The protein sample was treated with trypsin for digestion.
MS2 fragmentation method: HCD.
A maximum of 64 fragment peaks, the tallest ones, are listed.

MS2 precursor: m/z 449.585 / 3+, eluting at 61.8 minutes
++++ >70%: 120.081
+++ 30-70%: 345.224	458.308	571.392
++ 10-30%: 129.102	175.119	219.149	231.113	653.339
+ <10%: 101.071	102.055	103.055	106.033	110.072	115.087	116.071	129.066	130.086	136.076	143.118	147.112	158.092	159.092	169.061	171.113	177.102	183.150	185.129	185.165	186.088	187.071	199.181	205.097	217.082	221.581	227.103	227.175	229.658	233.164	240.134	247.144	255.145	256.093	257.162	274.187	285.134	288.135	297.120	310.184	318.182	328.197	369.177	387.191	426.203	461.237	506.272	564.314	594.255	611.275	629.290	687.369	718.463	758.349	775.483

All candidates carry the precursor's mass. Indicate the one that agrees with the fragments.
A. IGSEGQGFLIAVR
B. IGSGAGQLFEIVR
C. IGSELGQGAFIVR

Candidate A, IGSEGQGFLIAVR.

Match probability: 99%
Peak identities:
mz,ion
175.119,y1+
274.187,y2+
345.224,y3+
458.308,y4+
229.658,y4++
571.392,y5+
718.463,y6+
775.483,y7+
171.113,b2+
387.191,b4+
629.290,b7+
158.092,y1-NH3+
257.162,y2-NH3+
328.197,y3-NH3+
240.134,b3-H2O+
369.177,b4-H2O+
611.275,b7-H2O+
758.349,b8-H2O+
143.118,a2+
169.061,int. EG-H2O
177.102,int. GF-CO
185.129,int. IA
186.088,int. GQ
187.071,int. EG
199.181,int. LI-CO
205.097,int. GF
217.082,int. SE
227.175,int. LI
318.182,int. GFL
101.071,Imm-Q
102.055,Imm-E
120.081,Imm-F